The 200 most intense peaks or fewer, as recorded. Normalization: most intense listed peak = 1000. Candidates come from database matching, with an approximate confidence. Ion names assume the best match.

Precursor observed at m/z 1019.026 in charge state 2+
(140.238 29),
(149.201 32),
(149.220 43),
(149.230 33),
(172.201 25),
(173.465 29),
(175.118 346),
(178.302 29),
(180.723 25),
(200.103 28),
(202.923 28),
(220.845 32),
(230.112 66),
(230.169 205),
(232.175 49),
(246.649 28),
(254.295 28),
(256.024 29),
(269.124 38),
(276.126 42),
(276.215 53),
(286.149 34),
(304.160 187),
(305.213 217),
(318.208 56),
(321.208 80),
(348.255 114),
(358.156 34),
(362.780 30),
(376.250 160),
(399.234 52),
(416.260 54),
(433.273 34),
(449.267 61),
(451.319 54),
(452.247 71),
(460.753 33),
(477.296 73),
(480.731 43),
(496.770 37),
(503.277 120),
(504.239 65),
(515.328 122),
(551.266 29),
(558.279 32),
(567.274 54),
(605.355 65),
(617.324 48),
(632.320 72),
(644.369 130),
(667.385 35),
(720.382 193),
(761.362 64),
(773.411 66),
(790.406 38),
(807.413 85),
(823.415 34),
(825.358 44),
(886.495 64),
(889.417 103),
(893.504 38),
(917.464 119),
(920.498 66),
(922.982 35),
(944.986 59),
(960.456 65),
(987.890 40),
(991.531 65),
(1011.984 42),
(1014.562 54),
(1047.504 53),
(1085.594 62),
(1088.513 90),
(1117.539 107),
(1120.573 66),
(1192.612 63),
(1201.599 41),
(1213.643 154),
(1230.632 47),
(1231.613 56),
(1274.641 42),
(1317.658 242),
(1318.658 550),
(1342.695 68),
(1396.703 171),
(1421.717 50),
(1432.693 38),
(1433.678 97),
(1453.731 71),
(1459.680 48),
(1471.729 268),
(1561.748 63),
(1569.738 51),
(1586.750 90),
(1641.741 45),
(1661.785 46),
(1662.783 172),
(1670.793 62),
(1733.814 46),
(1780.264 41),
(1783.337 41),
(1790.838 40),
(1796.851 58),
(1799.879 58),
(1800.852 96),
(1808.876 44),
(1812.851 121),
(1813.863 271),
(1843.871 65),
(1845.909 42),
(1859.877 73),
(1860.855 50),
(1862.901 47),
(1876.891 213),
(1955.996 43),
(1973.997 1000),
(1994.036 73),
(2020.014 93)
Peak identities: 175.118 [y(1)] | 286.149 [y(2)-H2O] | 304.160 [y(2)] | 305.213 [cleaved tag] | 348.255 [a(1)] | 376.250 [b(1)] | 477.296 [b(2)] | 504.239 [y(4)] | 605.355 [b(3)] | 617.324 [y(5)] | 720.382 [b(4)] | 807.413 [b(5)] | 917.464 [y(8)] | 920.498 [b(6)] | 991.531 [b(7)] | 1117.539 [y(10)] | 1120.573 [b(8)] | 1230.632 [y(11)] | 1274.641 [b(10)-H2O] | 1317.658 [y(12)] | 1432.693 [y(13)] | 1661.785 [y(15)] | 1845.909 [b(15)-NH3] | 1862.901 [b(15)]
Call: [TMTpro]-ATQDSLAEATQLAEER (confidence 0.99)
Formula: C78[13C]7H142N22[15N]2O33
Share of listed intensity explained: 25%
Bond coverage: 12 of 15
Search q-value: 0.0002
From protein: ATP-binding cassette sub-family B member 10, mitochondrial (Abcb10, Q9JI39)
Taxon: Mus musculus

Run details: Species: Mus musculus. Protease used: trypsin. Measurements were performed with Orbitrap Fusion Lumos as the instrument.